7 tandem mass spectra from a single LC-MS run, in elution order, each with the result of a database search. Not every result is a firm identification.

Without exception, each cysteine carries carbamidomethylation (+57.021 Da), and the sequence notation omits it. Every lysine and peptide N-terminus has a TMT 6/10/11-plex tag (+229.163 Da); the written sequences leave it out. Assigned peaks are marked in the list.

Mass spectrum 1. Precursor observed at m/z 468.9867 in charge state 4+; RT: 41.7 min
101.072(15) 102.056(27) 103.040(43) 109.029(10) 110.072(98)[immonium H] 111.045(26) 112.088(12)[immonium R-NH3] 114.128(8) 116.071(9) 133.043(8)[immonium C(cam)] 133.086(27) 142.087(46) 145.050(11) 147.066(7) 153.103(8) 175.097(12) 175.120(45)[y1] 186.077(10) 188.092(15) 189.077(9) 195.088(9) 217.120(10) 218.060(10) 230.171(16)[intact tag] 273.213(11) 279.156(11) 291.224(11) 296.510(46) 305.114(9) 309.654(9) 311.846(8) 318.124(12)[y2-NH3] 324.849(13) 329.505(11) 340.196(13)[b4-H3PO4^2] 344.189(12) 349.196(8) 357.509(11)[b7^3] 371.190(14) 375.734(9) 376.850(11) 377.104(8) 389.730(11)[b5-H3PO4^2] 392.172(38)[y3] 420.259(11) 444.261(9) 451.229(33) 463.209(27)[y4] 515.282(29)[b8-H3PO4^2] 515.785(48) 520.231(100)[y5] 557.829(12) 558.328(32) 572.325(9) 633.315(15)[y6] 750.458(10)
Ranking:
- RSHS[+79.9663]VHGGLLGAGCR, probability 0.70
- RS[+79.9663]HSVHGGLLGAGCR, probability 0.30
Precursor neutral mass: 1871.918 Da

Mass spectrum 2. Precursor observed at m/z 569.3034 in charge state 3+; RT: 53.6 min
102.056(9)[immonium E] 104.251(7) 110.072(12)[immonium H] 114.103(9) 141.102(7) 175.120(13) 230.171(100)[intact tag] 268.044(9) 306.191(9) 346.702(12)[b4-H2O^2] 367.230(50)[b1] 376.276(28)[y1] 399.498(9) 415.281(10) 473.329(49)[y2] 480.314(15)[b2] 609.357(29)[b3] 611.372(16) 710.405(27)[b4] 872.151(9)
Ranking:
- HIETPATSS[+79.9663]PK, probability 0.60
- HIETPATS[+79.9663]SPK, probability 0.15
- HIETPAT[+79.9663]SSPK, probability 0.10
- HIET[+79.9663]PATSSPK, probability 0.10
Precursor neutral mass: 1704.888 Da

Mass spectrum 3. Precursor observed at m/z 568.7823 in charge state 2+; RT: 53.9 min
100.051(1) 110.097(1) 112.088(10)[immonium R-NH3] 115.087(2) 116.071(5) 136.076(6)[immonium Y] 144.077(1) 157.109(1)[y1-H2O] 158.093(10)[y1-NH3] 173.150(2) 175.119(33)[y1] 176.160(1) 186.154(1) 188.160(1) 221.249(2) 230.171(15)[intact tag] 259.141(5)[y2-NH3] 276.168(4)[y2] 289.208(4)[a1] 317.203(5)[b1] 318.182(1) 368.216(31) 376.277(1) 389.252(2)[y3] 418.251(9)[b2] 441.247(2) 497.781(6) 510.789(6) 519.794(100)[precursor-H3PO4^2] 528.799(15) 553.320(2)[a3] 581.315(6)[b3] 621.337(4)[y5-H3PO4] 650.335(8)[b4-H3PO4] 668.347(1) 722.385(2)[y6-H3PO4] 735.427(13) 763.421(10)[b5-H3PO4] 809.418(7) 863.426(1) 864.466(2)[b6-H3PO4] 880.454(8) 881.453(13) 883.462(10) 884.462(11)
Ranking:
- STYS[+79.9663]LTR, probability 0.99
Modified residues: phosphorylation on S4 | Formula: C43[13C]4H79N11[15N]O18P | Intensity explained: 62% | Precursor neutral mass: 1135.550 Da

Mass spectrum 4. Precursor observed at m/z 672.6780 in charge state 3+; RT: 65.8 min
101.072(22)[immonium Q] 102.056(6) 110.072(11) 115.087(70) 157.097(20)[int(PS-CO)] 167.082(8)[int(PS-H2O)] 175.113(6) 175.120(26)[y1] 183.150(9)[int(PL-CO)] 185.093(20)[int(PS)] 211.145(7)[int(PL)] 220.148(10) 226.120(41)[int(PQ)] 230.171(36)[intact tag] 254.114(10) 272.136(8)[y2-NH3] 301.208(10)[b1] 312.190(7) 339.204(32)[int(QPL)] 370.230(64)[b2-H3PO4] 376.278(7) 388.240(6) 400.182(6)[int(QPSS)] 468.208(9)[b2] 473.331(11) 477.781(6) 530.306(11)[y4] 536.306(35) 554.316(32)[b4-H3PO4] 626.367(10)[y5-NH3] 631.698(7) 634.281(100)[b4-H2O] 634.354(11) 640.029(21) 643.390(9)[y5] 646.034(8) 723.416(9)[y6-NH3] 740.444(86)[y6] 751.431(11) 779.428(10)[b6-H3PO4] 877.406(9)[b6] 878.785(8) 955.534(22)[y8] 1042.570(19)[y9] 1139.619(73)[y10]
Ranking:
- AS[+79.9663]PSPQPSSQPLQINR, probability 0.95
Modified residues: phosphorylation on S2 | Formula: C80[13C]4H140N24[15N]O30P | Intensity explained: 74% | Precursor neutral mass: 2015.012 Da

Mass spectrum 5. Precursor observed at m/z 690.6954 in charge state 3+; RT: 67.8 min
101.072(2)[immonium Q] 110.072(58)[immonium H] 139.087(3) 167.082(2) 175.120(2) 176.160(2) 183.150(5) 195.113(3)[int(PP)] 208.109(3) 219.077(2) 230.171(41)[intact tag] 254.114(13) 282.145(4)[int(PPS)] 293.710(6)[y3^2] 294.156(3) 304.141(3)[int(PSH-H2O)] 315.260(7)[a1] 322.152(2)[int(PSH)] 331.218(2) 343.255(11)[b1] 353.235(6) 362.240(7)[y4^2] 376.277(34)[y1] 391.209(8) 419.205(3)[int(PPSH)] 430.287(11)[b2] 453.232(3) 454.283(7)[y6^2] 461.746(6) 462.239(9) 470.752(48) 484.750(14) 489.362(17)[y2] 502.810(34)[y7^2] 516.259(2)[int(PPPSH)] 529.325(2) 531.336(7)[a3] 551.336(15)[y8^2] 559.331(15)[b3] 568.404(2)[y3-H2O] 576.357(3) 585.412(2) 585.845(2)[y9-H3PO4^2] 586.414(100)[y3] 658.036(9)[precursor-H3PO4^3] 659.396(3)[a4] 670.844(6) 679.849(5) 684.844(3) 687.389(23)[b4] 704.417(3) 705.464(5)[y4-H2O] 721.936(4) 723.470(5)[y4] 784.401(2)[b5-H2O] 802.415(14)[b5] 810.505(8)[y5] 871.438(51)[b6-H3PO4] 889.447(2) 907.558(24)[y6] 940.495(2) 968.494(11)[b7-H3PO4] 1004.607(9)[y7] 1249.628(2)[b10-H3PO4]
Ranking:
- LSEQDS[+79.9663]PPPSHPLK, probability 0.99
Modified residues: phosphorylation on S6 | Formula: C83[13C]8H147N20[15N]2O30P | Intensity explained: 78% | Precursor neutral mass: 2069.064 Da

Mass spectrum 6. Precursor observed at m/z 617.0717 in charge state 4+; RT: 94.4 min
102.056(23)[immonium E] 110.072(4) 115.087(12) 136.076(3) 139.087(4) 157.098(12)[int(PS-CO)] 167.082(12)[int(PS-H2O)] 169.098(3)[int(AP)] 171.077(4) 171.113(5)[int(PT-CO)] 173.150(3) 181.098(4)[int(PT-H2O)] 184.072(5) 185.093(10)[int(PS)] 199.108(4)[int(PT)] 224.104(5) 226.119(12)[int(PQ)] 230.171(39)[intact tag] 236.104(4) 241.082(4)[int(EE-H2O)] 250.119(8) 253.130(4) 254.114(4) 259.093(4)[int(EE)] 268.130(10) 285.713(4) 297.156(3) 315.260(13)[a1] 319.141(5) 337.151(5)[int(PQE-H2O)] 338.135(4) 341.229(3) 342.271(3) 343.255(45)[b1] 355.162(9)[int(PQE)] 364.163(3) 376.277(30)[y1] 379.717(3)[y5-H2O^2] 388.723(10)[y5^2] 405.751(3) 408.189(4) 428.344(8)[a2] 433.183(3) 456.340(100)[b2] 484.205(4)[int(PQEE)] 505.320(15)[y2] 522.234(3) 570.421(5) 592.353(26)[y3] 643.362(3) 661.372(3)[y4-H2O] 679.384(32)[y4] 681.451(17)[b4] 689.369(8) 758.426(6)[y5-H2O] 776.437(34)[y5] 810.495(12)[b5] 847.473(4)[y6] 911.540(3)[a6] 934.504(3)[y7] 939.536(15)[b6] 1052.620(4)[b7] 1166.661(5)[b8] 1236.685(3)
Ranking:
- IIPQEELNS[+79.9663]PTSAPSSEK, probability 0.85
- IIPQEELNSPT[+79.9663]SAPSSEK, probability 0.10
Modified residues: phosphorylation on S9 | Formula: C98[13C]8H176N23[15N]2O39P | Intensity explained: 81% | Precursor neutral mass: 2464.258 Da

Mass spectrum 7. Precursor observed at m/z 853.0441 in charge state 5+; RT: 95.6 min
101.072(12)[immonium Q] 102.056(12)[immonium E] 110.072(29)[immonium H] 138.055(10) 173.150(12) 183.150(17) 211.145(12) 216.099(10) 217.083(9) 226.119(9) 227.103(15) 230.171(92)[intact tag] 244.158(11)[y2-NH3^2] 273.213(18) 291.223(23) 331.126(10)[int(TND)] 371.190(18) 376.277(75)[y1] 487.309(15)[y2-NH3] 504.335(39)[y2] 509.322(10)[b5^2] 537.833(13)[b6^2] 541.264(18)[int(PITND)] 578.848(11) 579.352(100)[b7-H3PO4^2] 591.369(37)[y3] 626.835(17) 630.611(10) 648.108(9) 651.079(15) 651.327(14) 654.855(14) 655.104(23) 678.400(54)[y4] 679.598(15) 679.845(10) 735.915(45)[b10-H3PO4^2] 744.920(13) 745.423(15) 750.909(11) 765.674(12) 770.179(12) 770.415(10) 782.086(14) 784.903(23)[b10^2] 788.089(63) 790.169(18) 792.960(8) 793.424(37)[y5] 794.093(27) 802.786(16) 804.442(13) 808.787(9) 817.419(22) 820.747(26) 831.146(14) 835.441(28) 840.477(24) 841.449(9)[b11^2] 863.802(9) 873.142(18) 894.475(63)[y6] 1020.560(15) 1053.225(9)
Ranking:
- ETTKVGT[+79.9663]PTDIHS[+79.9663]EKELPITNDITDSSQK, probability 0.60
- ETTKVGT[+79.9663]PTDIHSEKELPIT[+79.9663]NDITDSSQK, probability 0.30
Precursor neutral mass: 4260.184 Da

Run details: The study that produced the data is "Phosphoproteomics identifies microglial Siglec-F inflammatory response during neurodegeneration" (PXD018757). The sample is from Mus musculus. The sample: method: TMT labelled, phosphopeptide enrichment, LC-MS/MS. Proteolytic enzyme: trypsin. How were the ions fragmented? By HCD.